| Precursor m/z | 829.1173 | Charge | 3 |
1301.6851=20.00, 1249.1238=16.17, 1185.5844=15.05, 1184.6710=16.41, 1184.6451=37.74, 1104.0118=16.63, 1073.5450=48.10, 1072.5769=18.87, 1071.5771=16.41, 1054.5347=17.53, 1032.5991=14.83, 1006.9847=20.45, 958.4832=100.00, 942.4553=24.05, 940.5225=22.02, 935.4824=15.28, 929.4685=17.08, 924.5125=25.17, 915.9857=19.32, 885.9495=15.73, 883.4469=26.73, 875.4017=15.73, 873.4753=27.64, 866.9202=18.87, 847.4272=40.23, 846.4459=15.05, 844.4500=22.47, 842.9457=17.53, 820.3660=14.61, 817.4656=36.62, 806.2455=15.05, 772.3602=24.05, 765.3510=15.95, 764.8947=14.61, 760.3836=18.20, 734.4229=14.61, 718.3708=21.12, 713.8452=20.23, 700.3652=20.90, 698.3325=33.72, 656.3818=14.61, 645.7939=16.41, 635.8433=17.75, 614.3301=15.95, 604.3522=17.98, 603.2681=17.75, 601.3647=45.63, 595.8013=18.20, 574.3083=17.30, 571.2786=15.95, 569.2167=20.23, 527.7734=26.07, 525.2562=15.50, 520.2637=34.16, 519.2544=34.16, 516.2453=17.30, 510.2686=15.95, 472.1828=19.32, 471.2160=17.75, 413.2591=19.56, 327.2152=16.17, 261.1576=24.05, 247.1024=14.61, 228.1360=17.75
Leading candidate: GAVQYIQLAEEVLLNNENLIKN 90%
Formula: C110H181N29O36; Calculated mass: 2484.3224 Da; Observed mass: 2484.330 Da; Residues whose order the peaks leave open: G1-V3, Q4-Y5, I6-L8, A9-E10, E11-V12, N16-E17, N18-I20, K21-N22
Peak assignments: 228.1360 b(3), 261.1576 y(2), 471.2160 internal LNNE, 519.2544 b(5), 527.7734 y(9)-NH3++, 601.3647 y(5), 614.3301 b(6)-H2O, 844.4500 y(7), 873.4753 b(8), 958.4832 y(8), 1054.5347 y(9)-NH3, 1071.5771 y(9), 1072.5769 y(9) 13C, 1073.5450 b(10), 1184.6710 y(10), 1185.5844 b(11)-NH3, 1301.6851 b(12)

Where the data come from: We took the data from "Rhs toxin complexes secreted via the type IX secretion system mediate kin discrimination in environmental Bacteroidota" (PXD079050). Taxon: Chryseobacterium nematophagum. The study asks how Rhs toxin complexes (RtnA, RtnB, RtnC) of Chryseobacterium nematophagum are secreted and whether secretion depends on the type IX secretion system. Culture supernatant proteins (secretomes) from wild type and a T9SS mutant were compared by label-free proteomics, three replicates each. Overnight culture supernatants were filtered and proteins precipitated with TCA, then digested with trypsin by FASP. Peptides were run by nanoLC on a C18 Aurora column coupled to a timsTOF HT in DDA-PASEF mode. Conditions of this sample: material: culture supernatant (secreted proteins); time: overnight culture; extract: TCA precipitation. Digestion was done with trypsin. For these measurements the instrument was timsTOF HT.